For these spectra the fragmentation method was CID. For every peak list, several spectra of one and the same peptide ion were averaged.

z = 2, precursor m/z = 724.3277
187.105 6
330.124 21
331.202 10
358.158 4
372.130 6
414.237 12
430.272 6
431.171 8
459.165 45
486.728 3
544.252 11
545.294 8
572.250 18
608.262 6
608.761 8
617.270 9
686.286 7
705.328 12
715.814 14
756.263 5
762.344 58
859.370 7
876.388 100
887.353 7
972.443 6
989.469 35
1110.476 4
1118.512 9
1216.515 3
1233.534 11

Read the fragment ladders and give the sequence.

The precursor at m/z 724.3277 with charge 2+ has a neutral mass of 1446.641 Da.

In the y series, reading runs from the C-terminus and begins at water plus a proton (19.018):
y? 331.202: +312.184 = maybe R + R
y? 430.272: +99.070 = V
y? 545.294: +115.022 = D
y? 705.328: +160.034 = a gap consistent with C + G
y? 762.344: +57.016 = G
y? 876.388: +114.044 = N
y? 989.469: +113.081 = L/I
y? 1118.512: +129.043 = E
y? 1233.534: +115.022 = D
MH+ exceeds the last y ion by 214.11, corresponding to a gap consistent with D + V, or L/I + T

The b series goes from the N-terminus, and its starting value is a proton (1.007):
b? 330.124: +329.117 = a gap of unknown composition
b? 459.165: +129.041 = E
b? 572.250: +113.085 = L/I
b? 686.286: +114.036 = N

Result: [gap 214.11]DELNG[gap 160.034]DV[gap 312.184], incomplete where a mass is shown. Each L may be isoleucine.

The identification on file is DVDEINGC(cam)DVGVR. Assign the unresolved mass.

214.11 Da is DV, whose residues add up to 214.095.
160.034 Da is C(cam), whose residues add up to 160.031.
312.184 Da is GVR, whose residues add up to 312.191.
Whole peptide: calculated 1446.641 Da, measured 1446.641.

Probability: 0.99
Fragment ions:
876.388  y8+
762.344  y7+
459.165  b4+
989.469  y9+
330.124  b3+
572.250  b5+
715.814  p-NH3++
705.328  y6+
544.252  a5+
1233.534  y11+
331.202  y3+
617.270  y11++
1118.512  y10+
545.294  y5+
431.171  a4+
608.761  y11-NH3++
686.286  b6+
859.370  y8-NH3+
430.272  y4+
187.105  a2+
972.443  y9-NH3+
608.262  y11-H2O++
358.158  internal-DEI
486.728  y9-NH3++
1216.515  y11-NH3+